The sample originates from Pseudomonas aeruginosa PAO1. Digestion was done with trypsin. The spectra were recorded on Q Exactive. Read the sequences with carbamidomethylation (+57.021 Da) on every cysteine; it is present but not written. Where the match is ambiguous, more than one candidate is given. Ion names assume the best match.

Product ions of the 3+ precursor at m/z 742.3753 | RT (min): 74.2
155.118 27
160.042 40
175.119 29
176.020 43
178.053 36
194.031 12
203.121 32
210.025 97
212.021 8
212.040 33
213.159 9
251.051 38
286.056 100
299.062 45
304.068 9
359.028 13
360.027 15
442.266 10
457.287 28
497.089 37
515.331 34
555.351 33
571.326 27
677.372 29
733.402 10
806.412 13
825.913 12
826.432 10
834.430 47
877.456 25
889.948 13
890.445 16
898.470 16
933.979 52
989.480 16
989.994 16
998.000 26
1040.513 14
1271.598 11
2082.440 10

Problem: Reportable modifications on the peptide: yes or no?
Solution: The answer is no.

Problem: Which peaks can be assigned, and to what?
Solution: y1 175.119; y4 457.287; y6 677.372; y7 806.412; y8 877.456; y9 1040.513; y16^2+ 834.430; y17^2+ 898.470; y18^2+ 933.979; y19^2+ 998.000; y16-NH3^2+ 825.913; y17-NH3^2+ 889.948; y19-NH3^2+ 989.480; a2 203.121; y17-NH3^2+ isotope 890.445

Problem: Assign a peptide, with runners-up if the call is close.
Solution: VMQAQGGGLTNKYAEGYPGKR (high)